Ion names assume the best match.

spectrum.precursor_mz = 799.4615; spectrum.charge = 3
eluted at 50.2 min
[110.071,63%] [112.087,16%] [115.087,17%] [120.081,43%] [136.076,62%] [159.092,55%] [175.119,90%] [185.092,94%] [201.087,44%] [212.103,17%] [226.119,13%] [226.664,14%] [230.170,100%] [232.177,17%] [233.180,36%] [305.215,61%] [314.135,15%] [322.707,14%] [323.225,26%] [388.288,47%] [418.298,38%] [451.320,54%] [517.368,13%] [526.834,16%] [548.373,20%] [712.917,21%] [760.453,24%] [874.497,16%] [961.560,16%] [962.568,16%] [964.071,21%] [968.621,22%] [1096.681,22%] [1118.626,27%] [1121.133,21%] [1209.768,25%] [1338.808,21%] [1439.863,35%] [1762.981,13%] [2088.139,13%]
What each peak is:
ion	m/z
y1 +R	175.119
y5	968.621
y6 +Q	1096.681
y7 +I	1209.768
y8 +E	1338.808
y9 +T	1439.863
b2 +[Acetyl]-AA	185.092
b3 +E	314.135
internal PNK[TMTpro]TE	874.497
imm. R-NH3	112.087
imm. F	120.081
whole tag	305.215
ID: [Acetyl]-AAEPNK[TMTpro]TEIQTLFK[TMTpro]R [99%]
Molecular formula: C95[13C]14H180N24[15N]4O31
Monoisotopic mass: 2395.3720 Da
Mass error: -3.9 ppm
Intensity explained: 35%
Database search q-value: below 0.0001
Protein: ADP-ribosylation factor GTPase-activating protein 2 (ARFGAP2, Q8N6H7)
Species: Homo sapiens
Neutral mass: 2395.363 Da

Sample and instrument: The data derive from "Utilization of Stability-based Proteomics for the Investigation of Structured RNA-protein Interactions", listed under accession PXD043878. Sample species: Homo sapiens. LNCaP nuclear lysates treated with RNA ligands; SPROX, TPP or triple helix pulldown; iFASP digestion, TMT 16-plex labelling, offline C18 cleanup; LC-MS/MS on Orbitrap Exploris 480. The proteins were cleaved with trypsin. Fragment spectra were generated by HCD and measured on Orbitrap Exploris 480.